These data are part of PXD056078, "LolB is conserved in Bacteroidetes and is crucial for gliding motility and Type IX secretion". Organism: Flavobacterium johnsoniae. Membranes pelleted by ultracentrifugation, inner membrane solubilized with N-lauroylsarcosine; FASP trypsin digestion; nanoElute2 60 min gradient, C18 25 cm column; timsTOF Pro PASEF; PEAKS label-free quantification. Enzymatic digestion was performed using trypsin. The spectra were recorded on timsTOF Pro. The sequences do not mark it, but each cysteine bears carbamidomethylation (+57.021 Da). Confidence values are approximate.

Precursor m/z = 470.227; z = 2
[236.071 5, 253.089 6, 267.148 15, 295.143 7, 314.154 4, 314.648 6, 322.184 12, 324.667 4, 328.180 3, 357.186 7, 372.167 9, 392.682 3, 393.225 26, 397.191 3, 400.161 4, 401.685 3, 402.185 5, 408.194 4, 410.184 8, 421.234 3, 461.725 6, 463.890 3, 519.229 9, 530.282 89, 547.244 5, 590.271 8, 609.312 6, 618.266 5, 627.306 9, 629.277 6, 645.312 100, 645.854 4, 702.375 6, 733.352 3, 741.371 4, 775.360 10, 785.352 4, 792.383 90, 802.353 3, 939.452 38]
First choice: FFDHAFR
P(correct): 99%
Competing matches: none found
Mods: none
Intensity explained: 78%
Termini: one end was not made by the enzyme
Order not shown by the fragments: F6-R7
Peak annotations: [(267.148, "a2"), (295.143, "b2"), (314.154, "y5-H2O^2"), (314.648, "y5-NH3^2"), (322.184, "y2"), (393.225, "y3"), (400.161, "int. FDH"), (530.282, "y4"), (590.271, "a5"), (618.266, "b5"), (627.306, "y5-H2O"), (645.312, "y5"), (775.360, "y6-NH3"), (792.383, "y6"), (939.452, "prec")]